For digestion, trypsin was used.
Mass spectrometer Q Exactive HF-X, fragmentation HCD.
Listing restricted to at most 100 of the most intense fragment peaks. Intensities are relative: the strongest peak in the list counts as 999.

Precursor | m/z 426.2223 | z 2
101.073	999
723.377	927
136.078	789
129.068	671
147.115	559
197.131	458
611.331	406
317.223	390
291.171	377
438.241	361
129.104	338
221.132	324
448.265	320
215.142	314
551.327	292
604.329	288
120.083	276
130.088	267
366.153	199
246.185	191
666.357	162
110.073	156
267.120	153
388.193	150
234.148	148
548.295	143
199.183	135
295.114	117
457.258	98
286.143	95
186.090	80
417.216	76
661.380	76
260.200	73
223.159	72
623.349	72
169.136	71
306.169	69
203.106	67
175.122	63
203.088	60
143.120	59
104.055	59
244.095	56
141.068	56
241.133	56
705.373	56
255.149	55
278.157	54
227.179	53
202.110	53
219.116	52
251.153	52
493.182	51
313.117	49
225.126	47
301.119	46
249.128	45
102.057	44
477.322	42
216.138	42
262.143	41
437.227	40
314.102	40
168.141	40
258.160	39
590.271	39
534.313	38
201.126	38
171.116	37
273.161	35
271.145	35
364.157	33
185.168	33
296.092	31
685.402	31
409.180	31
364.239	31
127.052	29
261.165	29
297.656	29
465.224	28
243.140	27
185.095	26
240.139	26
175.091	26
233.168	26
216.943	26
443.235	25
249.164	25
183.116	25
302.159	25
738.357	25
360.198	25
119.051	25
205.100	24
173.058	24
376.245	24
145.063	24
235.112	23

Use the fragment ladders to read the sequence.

The precursor, m/z 426.2223 with charge state 2+, has neutral mass 850.430 Da.

y series, read from the C-terminus, beginning at water plus a proton (19.018):
y1 147.115: +128.097 = K
y2 234.148: +87.033 = S
y3 291.171: +57.023 = G
y4 438.241: +147.070 = F
y5 551.327: +113.086 = L/I
y6 666.357: +115.030 = D
y7 723.377: +57.020 = G
Difference between MH+ and the last y ion: 128.06 = a gap, perhaps Q, or A + G

b ions read from the N-terminal end; the starting point is a proton (1.007):
b? 129.068: +128.061 = a gap, perhaps Q, or A + G
b? 186.090: +57.022 = G
b? 301.119: +115.029 = D

The steps fix [128.061 Da]GDLFGSK, where a mass stands for residues that they leave open. Leu and Ile weigh the same, so both are written L.

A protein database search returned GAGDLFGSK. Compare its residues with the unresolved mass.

Gap 128.061 -> GA (128.059)
Total: 850.418 Da calculated, 850.430 Da from the precursor.

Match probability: 99%
Fragment assignments:
* 101.073 = a2
* 723.377 = y7
* 129.068 = b2
* 147.115 = y1
* 291.171 = y3
* 438.241 = y4
* 129.104 = y1-18
* 551.327 = y5
* 120.083 = Imm-F
* 130.088 = y1-17
* 666.357 = y6
* 234.148 = y2
* 286.143 = GDL internal
* 186.090 = b3
* 417.216 = parent-18(2+)
* 244.095 = AGD internal
* 705.373 = y7-18
* 301.119 = b4
* 216.138 = y2-18
* 273.161 = y3-18
* 127.052 = GS-18 internal
* 261.165 = LF internal
* 233.168 = LF-28 internal
* 205.100 = FG internal
* 173.058 = GD internal
* 145.063 = GS internal